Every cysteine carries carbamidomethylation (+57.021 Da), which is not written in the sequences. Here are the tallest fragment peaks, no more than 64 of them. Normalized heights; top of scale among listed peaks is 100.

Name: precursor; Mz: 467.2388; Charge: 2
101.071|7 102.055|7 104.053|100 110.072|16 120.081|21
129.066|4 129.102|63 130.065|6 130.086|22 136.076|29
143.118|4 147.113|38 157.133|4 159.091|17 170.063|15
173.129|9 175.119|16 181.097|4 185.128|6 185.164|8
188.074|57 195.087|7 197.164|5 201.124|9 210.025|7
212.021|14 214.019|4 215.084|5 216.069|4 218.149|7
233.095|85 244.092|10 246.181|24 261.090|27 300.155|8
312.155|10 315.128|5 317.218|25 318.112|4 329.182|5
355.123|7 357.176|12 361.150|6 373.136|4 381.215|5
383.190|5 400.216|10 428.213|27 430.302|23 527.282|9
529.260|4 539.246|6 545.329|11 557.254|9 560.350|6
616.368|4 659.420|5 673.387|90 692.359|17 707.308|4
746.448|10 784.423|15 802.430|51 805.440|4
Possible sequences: {"MEGADLAVK": "99%"}
PTMs: none | Theoretical neutral mass: 932.4637 Da | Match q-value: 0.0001 | Taxon: Mus musculus | Order taken from the database: none
Ions assigned: internal GA-CO = 101.07; imm(E) = 102.06; imm(M) = 104.05; internal GA = 129.07; y1-H2O = 129.10; y1-NH3 = 130.09; y1 = 147.11; internal LA-CO = 157.13; internal LA = 185.13; a2 = 233.10; internal GAD = 244.09; y2 = 246.18; b2 = 261.09; internal ADL = 300.16; y3 = 317.22; b3 = 318.11; internal GADL = 357.18; internal EGAD = 373.14; y4 = 430.30; y5 = 545.33; y6 = 616.37; y7 = 673.39; y8-H2O = 784.42; y8 = 802.43

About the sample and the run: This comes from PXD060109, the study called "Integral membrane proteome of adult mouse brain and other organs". Biological source: Mus musculus. Sample details: genotype: wild type; material: intestine; extract: integral membrane fraction (carbonate-extracted); time: adult. Enzyme used for proteolysis: trypsin.